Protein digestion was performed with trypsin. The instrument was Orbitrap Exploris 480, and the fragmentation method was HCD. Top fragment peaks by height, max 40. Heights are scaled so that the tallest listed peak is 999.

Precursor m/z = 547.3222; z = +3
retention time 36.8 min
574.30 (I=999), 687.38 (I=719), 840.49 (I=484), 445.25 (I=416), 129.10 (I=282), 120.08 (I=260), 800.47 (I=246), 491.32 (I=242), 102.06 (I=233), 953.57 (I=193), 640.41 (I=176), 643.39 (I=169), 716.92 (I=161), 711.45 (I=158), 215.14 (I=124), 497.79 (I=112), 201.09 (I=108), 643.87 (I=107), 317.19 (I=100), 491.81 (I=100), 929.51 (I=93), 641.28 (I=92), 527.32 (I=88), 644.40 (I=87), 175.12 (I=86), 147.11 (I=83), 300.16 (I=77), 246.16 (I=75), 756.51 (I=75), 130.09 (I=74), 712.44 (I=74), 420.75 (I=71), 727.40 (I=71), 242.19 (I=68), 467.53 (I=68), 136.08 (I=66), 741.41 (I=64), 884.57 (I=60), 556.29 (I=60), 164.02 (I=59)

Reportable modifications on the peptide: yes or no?
No, there is none to report.

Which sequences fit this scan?
VKALDIAEILEQARA
Conf.: confident

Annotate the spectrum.
574.30: y5, 687.38: y6, 840.49: b8, 445.25: y4, 800.47: y7, 102.06: E immonium, 953.57: b9, 640.41: b6, 711.45: b7, 201.09: internal AE, 317.19: y3, 929.51: y8, 527.32: b5, 246.16: y2, 420.75: b8²⁺, 556.29: y5-H2O

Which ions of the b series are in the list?
b5, b6, b7, b8 and b9.